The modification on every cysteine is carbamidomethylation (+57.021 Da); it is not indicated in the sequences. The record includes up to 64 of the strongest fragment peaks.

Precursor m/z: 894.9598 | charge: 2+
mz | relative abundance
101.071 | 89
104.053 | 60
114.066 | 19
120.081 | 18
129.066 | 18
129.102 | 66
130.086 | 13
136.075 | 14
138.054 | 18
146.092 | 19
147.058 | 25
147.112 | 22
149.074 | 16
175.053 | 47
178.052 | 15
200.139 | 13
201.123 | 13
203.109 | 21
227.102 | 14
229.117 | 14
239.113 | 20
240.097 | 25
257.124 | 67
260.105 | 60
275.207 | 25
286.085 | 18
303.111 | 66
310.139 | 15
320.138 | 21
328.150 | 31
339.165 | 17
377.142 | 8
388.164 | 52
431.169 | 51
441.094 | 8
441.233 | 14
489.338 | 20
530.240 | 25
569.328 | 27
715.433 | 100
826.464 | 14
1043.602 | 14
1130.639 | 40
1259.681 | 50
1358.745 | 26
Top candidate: (carb)-MQQVESSLQPETLKK
How sure: 85%
Modified residues: carbamylation on the N-terminus
Elemental formula: C75H129N21O27S
Calculated monoisotopic mass: 1787.9087 Da
Precursor mass error: -2.1 ppm
Cleavages seen: 10 of 14
Assigned peaks: 715.43 is y6+, 101.07 is imm. Q, 257.12 is int QQ, 303.11 is b2+, 129.10 is y1-H2O+, 104.05 is imm. M, 431.17 is b3+, 1259.68 is y11+, 175.05 is b1+, 1130.64 is y10+, 328.15 is int PET, 569.33 is int PETLK, 1358.75 is y12+, 147.06 is a1+, 530.24 is b4+, 275.21 is y2+, 147.11 is y1+, 489.34 is y4+, 286.09 is b2-NH3+, 310.14 is int PET-H2O, 229.12 is int VE, 826.46 is y7-NH3+, 227.10 is int PE, 441.23 is int PETL, 1043.60 is y9+, 201.12 is int SL, 130.09 is y1-NH3+

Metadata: Species sampled: Rattus norvegicus. Recorded for this sample: method: nanoLC-MS/MS, data-dependent acquisition, label-free. The enzyme used for digestion was trypsin.